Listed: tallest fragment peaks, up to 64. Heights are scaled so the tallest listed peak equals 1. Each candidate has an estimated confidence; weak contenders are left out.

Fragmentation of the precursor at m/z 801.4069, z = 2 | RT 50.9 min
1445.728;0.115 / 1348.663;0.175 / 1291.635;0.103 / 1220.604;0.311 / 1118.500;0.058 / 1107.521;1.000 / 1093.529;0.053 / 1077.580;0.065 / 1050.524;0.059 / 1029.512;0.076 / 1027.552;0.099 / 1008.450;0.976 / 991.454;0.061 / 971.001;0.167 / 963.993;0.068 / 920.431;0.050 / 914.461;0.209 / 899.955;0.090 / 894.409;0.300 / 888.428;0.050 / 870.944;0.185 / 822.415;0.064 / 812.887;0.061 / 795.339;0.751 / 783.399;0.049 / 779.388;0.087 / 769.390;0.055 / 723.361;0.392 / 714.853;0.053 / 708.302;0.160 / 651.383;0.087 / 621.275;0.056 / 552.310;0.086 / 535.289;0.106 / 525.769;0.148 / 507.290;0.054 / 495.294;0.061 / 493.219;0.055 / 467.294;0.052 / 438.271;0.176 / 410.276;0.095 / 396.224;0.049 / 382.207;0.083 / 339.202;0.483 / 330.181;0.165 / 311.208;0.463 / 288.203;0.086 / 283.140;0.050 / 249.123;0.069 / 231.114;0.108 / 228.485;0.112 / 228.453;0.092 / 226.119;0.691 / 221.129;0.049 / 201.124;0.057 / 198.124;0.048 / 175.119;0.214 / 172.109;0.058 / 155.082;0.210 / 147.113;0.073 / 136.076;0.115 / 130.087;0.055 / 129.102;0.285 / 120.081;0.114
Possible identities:
#1 GVPGAIVNVSSQCSQR | 99%
Modified residues: none
Chemical formula: C65H112N22O23S
Precursor mass error: +0.1 ppm
Matched intensity: 64%
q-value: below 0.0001
Precursor neutral mass: 1600.799 Da
Order not shown by the fragments: G1-V2, C13-Q15
Peak identities: {"1107.521": "y10", "1008.450": "y9", "795.339": "y7", "226.119": "int(PGA)", "339.202": "int(PGAI)", "723.361": "y14²⁺", "1220.604": "y11", "894.409": "y8", "129.102": "a2", "175.119": "y1", "155.082": "int(PG)", "438.271": "int(PGAIV)", "1348.663": "y13", "708.302": "y6", "1445.728": "y14", "1291.635": "y12", "552.310": "int(PGAIVN)", "382.207": "b5", "495.294": "b6", "621.275": "y5", "493.219": "y4", "714.853": "y14-NH3²⁺", "467.294": "a6"}

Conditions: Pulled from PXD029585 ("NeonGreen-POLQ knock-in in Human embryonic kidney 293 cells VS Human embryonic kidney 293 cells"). This sample is of Homo sapiens origin. Recorded for this sample: strain: HEK-293T; material: nuclear extract; extract: mNeonGreen-Trap immunoprecipitation. Protease: trypsin. The fragmentation method was HCD, and the measurements were made on Orbitrap Exploris 480.